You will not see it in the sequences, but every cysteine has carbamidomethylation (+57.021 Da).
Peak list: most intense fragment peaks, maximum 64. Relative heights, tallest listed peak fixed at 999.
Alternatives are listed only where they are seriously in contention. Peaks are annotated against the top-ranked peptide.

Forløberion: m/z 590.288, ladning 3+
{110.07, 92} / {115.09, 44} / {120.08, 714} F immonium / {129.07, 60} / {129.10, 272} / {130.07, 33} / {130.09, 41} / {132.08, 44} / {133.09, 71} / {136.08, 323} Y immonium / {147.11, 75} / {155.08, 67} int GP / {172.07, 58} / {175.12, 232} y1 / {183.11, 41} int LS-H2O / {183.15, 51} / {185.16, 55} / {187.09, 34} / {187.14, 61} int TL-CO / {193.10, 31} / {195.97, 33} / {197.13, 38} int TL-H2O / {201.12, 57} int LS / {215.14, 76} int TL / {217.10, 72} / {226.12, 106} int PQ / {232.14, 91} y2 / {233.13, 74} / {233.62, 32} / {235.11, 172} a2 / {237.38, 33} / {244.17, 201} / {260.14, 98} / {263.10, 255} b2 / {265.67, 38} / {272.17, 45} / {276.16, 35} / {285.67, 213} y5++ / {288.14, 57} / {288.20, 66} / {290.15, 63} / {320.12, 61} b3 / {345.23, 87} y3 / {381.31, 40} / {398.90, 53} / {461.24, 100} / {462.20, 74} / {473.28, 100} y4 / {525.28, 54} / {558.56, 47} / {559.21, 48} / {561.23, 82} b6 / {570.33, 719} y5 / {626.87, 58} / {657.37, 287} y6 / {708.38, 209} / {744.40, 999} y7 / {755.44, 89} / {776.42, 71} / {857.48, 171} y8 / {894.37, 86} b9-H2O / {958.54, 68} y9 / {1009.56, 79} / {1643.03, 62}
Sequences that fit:
1) FDGSGPYSTLSSPQLGR (confidence 99%)
PTMs: none
Cleavages seen: 12 of 16
Protein match: Deoxyribonuclease-1-like 1 (DNASE1L1, P49184)
Position in protein: 76-92
Organism: Homo sapiens
Residues whose order the peaks leave open: F1-D2, S4-P6, Y7-S8

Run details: The biological material was derived from Homo sapiens. The enzyme used for digestion was trypsin. Peptide fragmentation: HCD.